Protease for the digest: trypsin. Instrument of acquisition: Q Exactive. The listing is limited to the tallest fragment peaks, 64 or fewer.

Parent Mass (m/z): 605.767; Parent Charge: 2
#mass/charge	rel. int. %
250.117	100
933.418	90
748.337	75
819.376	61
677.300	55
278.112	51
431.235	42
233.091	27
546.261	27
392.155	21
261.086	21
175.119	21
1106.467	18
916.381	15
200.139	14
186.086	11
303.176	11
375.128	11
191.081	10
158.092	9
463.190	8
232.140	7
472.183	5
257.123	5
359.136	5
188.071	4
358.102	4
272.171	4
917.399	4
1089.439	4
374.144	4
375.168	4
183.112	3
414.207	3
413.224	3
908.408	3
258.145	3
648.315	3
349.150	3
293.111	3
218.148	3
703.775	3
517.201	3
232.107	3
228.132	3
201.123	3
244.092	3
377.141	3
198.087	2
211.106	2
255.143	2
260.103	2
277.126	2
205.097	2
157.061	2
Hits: {"NYNAAMDQAGR": "firm, 99%"}
Mods: none
Monoisotopic mass: 1209.5197 Da
Share of listed intensity explained: 80%
Measured neutral mass: 1209.519 Da
Order taken from the database: N1-Y2
Peaks accounted for:
158.092  y1-NH3
175.119  y1
186.086  int(NA)
232.140  y2
244.092  int(DQ)
250.117  a2
257.123  int(NAA)
260.103  b2-H2O
261.086  b2-NH3
278.112  b2
303.176  y3
349.150  int(YNA)
374.144  b3-H2O
375.128  b3-NH3
392.155  b3
413.224  y4-H2O
414.207  y4-NH3
431.235  y4
463.190  b4
517.201  b5-NH3
546.261  y5
677.300  y6
748.337  y7
819.376  y8
933.418  y9